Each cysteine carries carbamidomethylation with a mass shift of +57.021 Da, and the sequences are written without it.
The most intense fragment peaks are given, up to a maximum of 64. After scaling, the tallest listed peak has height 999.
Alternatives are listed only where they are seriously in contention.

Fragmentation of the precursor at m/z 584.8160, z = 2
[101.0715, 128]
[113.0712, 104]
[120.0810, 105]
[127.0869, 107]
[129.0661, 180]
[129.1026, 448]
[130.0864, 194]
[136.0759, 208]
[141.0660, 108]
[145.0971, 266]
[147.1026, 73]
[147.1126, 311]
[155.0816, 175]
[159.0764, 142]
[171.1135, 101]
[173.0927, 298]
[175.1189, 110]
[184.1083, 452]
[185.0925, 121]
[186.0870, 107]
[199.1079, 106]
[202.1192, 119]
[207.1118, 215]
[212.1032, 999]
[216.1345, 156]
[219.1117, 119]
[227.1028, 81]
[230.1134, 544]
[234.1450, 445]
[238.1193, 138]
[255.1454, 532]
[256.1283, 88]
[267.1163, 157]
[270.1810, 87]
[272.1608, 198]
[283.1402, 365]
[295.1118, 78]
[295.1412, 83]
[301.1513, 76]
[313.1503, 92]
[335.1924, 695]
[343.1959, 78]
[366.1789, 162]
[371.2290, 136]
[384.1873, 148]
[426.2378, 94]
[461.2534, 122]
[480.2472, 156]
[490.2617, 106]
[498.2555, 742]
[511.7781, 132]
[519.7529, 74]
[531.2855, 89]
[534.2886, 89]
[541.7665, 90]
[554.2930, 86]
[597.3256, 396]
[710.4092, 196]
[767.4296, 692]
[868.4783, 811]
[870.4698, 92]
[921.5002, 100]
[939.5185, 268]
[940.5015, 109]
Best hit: AGTATGLVYTSK (prob. 99%)
PTMs: none | Error: +3.3 ppm | Share of listed intensity explained: 73% | Bond coverage: 10 of 11 | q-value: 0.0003 | Observed mass: 1167.617 Da | Residues the ladder does not order: A1-G2
Interpreted peaks: 147.1126 y1+, 234.1450 y2+, 335.1924 y3+, 498.2555 y4+, 597.3256 y5+, 710.4092 y6+, 767.4296 y7+, 868.4783 y8+, 939.5185 y9+, 129.0661 b2+, 230.1134 b3+, 301.1513 b4+, 129.1026 y1-H2O+, 130.0864 y1-NH3+, 216.1345 y2-H2O+, 480.2472 y4-H2O+, 921.5002 y9-H2O+, 461.2534 y9-H2O++, 511.7781 y10-H2O++, 212.1032 b3-H2O+, 283.1402 b4-H2O+, 384.1873 b5-H2O+, 554.2930 b7-H2O+, 101.0715 a2+, 202.1192 a3+, 141.0660 GT-H2O internal, 145.0971 TA-CO internal, 155.0816 TA-H2O internal, 159.0764 GT internal, 171.1135 GL internal, 173.0927 TA internal, 270.1810 GLV internal, 272.1608 TGL internal, 343.1959 ATGL internal, 371.2290 TGLV internal, 136.0759 imm. Y

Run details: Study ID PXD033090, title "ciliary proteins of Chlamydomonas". Sampled organism(s): Chlamydomonas reinhardtii. The sample: strain: 21gr (CC-1690, mt+); genotype: wild type; material: cilia. Proteolysis: trypsin. Data were collected with HCD fragmentation on Q Exactive HF.